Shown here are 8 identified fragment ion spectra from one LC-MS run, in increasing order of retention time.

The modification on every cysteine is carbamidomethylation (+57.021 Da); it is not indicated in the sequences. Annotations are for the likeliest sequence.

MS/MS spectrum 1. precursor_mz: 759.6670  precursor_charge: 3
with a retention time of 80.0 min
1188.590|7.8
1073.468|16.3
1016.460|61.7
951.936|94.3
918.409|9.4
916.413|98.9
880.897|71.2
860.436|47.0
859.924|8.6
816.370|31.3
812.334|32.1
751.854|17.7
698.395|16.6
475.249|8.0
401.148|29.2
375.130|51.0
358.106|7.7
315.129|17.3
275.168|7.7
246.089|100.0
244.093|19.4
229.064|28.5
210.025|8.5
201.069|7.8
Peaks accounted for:
b2-NH3	229.064
int NE	244.093
b2	246.089
y2	275.168
int NEA	315.129
b3-NH3	358.106
b3	375.130
y4	475.249
y14 2+	751.854
y15 2+	816.370
y16 2+	880.897
y17 2+	916.413
y8	918.409
y18 2+	951.936
y19 2+	1016.460
y20 2+	1073.468
y11	1188.590
Putative peptide: MNEAAEENAEAAKDQAEAEQK
Confidence in the match: firm, 99%

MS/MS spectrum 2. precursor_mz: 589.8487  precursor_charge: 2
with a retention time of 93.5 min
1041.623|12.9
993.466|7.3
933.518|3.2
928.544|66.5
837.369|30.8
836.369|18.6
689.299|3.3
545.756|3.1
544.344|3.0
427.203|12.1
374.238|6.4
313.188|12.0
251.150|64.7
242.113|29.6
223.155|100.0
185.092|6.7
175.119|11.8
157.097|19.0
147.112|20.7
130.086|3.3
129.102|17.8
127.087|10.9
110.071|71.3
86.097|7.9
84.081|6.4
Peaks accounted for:
immonium K-NH3	84.081
immonium L/I	86.097
immonium H	110.071
y1-H2O	129.102
y1-NH3	130.086
y1	147.112
int VG	157.097
a2	223.155
b2	251.150
y4	374.238
y6	544.344
y10	928.544
b10	933.518
y11	1041.623
Putative peptide: HIGEVVGIGAVK
Confidence in the match: firm, 99%
Further peaks fit a co-eluting peptide: SPGVFFDHDR [z=2] - y1 175.119, b2 185.092, b3 242.113, y3 427.203, y5 689.299, y6 836.369

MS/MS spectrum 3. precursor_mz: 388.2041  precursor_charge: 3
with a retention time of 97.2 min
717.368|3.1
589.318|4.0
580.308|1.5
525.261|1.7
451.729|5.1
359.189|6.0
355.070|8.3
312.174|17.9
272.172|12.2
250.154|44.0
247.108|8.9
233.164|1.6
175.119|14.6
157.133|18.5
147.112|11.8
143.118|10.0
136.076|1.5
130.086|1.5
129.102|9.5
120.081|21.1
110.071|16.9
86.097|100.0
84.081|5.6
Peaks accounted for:
immonium L/I	86.097
immonium H	110.071
immonium F	120.081
immonium Y	136.076
y1	175.119
a2	233.164
y5 2+	359.189
y7 2+	451.729
y8 2+	525.261
y4	580.308
y5	717.368
Putative peptide: LFGQHELYR
Confidence in the match: firm, 99%

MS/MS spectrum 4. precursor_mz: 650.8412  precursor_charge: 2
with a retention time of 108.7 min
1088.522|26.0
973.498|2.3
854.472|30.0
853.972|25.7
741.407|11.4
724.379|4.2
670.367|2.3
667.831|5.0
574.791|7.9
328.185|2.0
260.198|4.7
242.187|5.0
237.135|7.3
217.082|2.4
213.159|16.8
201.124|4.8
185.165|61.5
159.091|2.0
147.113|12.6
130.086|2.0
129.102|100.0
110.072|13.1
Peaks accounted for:
immonium H	110.072
y1-H2O	129.102
y1-NH3	130.086
y1	147.113
a2	185.165
b2	213.159
int DT	217.082
y2-H2O	242.187
y2	260.198
b3	328.185
y6	670.367
y7-NH3	724.379
y7	741.407
y9	973.498
y10	1088.522
Putative peptide: LVDTMAAHMALK
Confidence in the match: firm, 99%

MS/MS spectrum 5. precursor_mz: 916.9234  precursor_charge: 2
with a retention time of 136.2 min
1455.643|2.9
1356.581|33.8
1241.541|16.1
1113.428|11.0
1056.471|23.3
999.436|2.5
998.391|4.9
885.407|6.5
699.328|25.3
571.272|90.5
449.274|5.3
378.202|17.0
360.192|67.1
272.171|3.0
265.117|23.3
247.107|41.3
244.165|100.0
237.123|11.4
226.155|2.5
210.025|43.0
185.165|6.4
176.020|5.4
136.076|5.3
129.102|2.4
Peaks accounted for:
y1-H2O	129.102
immonium Y	136.076
y2-H2O	226.155
a2	237.123
y2	244.165
b2-H2O	247.107
b2	265.117
b3-H2O	360.192
b3	378.202
y5	571.272
y7	699.328
y8	885.407
y10	1056.471
y12	1241.541
y13	1356.581
y14	1455.643
Putative peptide: YTLVDGQGNWGAPDDPK
Confidence in the match: firm, 99%

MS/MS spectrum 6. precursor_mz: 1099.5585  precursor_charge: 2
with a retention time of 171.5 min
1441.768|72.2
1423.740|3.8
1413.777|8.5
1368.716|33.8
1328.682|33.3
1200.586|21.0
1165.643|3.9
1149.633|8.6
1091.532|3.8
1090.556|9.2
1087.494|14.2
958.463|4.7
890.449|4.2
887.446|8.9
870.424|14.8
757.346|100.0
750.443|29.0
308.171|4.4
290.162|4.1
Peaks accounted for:
y8	757.346
y9	870.424
b8	958.463
b9	1087.494
precursor-H2O 2+	1090.556
b10	1200.586
b11	1328.682
a12	1413.777
b12-H2O	1423.740
b12	1441.768
Putative peptide: (-17.03)-QIRDEAYVEIKLPGADQAAQ
Confidence in the match: good, 90%

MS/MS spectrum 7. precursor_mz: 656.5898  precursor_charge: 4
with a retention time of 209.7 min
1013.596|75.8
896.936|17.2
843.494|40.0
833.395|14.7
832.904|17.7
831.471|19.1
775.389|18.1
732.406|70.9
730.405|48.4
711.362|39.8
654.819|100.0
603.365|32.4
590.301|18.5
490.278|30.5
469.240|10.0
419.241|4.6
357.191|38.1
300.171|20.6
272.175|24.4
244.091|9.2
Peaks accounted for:
int QD	244.091
y3	419.241
b9 2+	469.240
y4	490.278
b11 2+	590.301
y5	603.365
b12 2+	654.819
b13 2+	711.362
y6	732.406
b14 2+	775.389
y7	831.471
b15 2+	832.904
b16 2+	896.936
Putative peptide: RMPSGGTIHIEEIQDQVELALMR
Confidence in the match: firm, 99%

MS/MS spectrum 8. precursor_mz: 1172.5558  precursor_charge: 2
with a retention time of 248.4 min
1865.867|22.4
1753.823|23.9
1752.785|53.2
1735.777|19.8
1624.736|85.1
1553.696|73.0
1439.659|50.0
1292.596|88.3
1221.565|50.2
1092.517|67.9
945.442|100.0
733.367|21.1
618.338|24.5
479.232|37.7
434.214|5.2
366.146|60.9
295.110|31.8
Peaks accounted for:
b2	295.110
b3	366.146
y3	434.214
b4	479.232
y5	618.338
y6	733.367
y8	945.442
y9	1092.517
y10	1221.565
y11	1292.596
y12	1439.659
y13	1553.696
y14	1624.736
y15-NH3	1735.777
y15	1752.785
y16	1865.867
Putative peptide: YMALLQANFAEFPDDLAQMR
Confidence in the match: firm, 99%

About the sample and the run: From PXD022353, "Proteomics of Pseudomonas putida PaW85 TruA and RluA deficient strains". Sample: Pseudomonas putida KT2440. The sample: strain: PaW85 (KT2440 isogenic); material: whole cells; genotype: rluA deletion; medium: M9 glucose + casamino acids; time: mid-log phase. The peptides result from digestion with trypsin. Instrument = LTQ Orbitrap XL.